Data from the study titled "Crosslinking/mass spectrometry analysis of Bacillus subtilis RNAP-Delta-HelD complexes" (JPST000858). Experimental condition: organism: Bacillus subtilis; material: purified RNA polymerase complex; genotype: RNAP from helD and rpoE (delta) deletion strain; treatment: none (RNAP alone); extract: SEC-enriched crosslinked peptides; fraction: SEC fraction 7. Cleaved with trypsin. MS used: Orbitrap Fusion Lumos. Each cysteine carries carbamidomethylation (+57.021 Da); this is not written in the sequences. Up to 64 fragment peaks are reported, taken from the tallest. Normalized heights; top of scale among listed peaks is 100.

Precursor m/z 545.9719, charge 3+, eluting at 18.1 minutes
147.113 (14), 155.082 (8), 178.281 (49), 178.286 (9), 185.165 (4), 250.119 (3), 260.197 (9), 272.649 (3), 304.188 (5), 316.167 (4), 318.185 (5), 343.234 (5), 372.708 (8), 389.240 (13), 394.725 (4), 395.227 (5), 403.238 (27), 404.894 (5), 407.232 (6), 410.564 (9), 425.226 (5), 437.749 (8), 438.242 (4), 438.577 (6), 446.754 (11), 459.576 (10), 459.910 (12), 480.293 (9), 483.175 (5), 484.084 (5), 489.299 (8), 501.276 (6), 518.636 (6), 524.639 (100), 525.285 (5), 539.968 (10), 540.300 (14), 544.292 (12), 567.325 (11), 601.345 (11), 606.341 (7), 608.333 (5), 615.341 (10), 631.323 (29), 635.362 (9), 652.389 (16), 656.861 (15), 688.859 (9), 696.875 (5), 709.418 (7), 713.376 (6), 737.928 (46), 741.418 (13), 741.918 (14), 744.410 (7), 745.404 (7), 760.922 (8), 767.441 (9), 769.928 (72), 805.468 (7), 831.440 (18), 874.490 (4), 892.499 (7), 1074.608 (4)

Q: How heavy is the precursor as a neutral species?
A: 1634.894 Da, the result of (m/z minus 1.00728) times 3.

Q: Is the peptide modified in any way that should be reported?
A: Yes, this peptide carries acetylation on K7 and oxidation on M12.

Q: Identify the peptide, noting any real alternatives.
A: PGNRPLK(ac)SLSHM(ox)LK (near certain)

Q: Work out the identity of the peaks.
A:
ion	m/z
y1	147.113
b2	155.082
y2	260.197
y4 2+	272.649
y5 2+	316.167
b6 2+	318.185
y3-CH4SO	343.234
y6 2+	372.708
b7-NH3 2+	394.725
b7-NH3 2+ isotope	395.227
b7 2+	403.238
y3	407.232
b4	425.226
b8-H2O 2+	437.749
b8-NH3 2+	438.242
b8 2+	446.754
y4-CH4SO	480.293
y8 2+	501.276
p-CH4SO 3+	524.639
p-H2O 3+	539.968
p-NH3 3+	540.300
y4	544.292
y5-CH4SO	567.325
y10 2+	606.341
b11 2+	615.341
y5	631.323
b6	635.362
b12 2+	688.859
y12-CH4SO 2+	709.418
y13-CH4SO 2+	737.928
y12 2+	741.418
y12 2+ isotope	741.918
y6	744.410
b13 2+	745.404
y13-H2O 2+	760.922
y7-CH4SO	767.441
y13 2+	769.928
b7	805.468
y7	831.440
b8-H2O	874.490
b8	892.499
b10-H2O	1074.608